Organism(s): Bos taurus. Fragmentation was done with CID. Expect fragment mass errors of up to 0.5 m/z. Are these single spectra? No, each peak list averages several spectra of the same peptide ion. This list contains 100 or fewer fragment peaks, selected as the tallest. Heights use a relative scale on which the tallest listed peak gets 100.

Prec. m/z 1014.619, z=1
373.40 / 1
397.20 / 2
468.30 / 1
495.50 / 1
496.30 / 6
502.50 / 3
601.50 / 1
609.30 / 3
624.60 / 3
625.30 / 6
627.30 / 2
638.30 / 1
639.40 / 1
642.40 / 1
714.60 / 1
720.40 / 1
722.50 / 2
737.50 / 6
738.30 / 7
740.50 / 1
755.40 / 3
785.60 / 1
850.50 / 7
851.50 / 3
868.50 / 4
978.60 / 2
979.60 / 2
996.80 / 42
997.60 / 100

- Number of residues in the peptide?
  The peptide has 9 residues.

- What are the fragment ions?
  737.50 -> b7-H2O, 850.50 -> b8-H2O, 996.80 -> precursor-H2O, 997.60 -> precursor-NH3, 851.50 -> b8-H2O isotope

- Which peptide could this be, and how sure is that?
  1. QTALVELLK, very strong, 99%